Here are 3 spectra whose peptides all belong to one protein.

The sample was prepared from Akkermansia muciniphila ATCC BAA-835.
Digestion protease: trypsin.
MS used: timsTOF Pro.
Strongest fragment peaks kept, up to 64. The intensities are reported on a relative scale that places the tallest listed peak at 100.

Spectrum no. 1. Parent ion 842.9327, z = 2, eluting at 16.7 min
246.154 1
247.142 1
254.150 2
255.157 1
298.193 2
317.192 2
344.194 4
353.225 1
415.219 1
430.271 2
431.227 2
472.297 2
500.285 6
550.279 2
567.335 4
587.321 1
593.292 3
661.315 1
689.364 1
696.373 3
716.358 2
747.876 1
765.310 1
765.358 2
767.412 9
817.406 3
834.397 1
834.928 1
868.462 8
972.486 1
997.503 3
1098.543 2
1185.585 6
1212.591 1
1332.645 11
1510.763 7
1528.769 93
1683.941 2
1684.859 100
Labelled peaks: 246.15 [y2 +AR], 317.19 [y3 +A], 430.27 [y4 +L], 567.34 [y5 +H], 696.37 [y6 +E], 767.41 [y7 +A], 868.46 [y8 +T], 997.50 [y9 +E], 1098.54 [y10 +T], 1185.59 [y11 +S], 593.29 [y11²⁺], 1332.65 [y12 +F], 716.36 [y13²⁺ +V], 1528.77 [y14 +P], 254.15 [b3 +GVP], 353.23 [b4 +V], 500.29 [b5 +F], 587.32 [b6 +S], 817.41 [b8 +TE], 1510.76 [b15], 1684.86 [precursor], 247.14 [internal-VF], 344.19 [internal-PVF], 431.23 [internal-PVFS], 661.32 [internal-PVFSTE]
Ranked matches:
- GVPVFSTETAEHLAAR | confident

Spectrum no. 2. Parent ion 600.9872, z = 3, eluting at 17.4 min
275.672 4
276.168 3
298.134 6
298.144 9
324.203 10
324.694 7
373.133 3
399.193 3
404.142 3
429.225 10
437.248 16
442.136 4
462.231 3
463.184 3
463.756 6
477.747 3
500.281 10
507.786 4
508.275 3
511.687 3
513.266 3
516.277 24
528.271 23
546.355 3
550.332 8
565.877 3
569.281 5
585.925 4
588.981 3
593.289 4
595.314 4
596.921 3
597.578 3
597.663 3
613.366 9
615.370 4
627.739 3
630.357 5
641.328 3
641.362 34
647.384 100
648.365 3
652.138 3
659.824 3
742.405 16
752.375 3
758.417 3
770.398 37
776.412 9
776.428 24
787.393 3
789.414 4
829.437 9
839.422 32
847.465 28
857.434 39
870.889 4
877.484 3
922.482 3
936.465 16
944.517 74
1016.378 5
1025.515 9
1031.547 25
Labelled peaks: 437.25 [y3 +YVR], 550.33 [y4 +L], 275.67 [y4²⁺], 647.38 [y5 +P], 776.43 [y6 +E], 847.47 [y7 +A], 944.52 [y8 +P], 1031.55 [y9 +S], 516.28 [y9²⁺], 528.27 [b4], 641.36 [b5 +L], 770.40 [b6 +E], 857.43 [b7 +S], 429.23 [b7²⁺], 477.75 [b8²⁺ +P], 1025.52 [b9 +A], 513.27 [b9²⁺], 630.36 [y5-NH3], 463.76 [y8-H2O²⁺], 839.42 [b7-H2O], 936.47 [b8-H2O], 569.28 [b10-NH3²⁺], 500.28 [a4], 613.37 [a5], 742.41 [a6], 829.44 [a7], 595.31 [precursor-NH3³⁺], 508.28 [internal-PAEPL]
Ranked matches:
- REELLESPAEPLYVR | confident

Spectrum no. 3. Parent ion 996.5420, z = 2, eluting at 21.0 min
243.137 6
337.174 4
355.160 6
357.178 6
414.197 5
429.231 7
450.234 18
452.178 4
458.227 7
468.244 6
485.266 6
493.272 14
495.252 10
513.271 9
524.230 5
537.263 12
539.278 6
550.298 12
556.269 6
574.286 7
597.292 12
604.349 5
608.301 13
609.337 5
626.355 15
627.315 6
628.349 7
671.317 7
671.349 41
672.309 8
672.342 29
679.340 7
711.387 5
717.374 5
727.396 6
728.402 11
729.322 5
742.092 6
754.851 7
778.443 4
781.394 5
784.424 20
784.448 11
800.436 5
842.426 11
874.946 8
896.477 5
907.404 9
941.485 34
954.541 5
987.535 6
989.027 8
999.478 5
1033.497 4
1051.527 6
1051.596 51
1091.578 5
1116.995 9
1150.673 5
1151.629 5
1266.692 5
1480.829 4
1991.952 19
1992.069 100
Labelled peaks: 574.29 [y5], 671.35 [y6 +P], 784.42 [y7 +L], 954.54 [y9 +AV], 1051.60 [y10 +P], 1150.67 [y11 +V], 243.14 [b2 +LE], 357.18 [b3 +N], 414.20 [b4 +G], 513.27 [b5 +V], 626.36 [b6 +L], 727.40 [b7 +T], 842.43 [b8 +D], 941.49 [b9 +V], 495.25 [b5-H2O], 1091.58 [b11-H2O], 987.54 [precursor-H2O²⁺]
Ranked matches:
- LENGVLTDVPAVLPAEQAR | confident

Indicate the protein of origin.
Peptidase M22 glycoprotease (Amuc_1571, B2ULK5).

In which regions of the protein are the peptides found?
LENGVLTDVPAVLPAEQAR (122-140), GVPVFSTETAEHLAAR (150-165), REELLESPAEPLYVR (192-206).

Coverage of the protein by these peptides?
23% coverage, from 50 of 222 residues.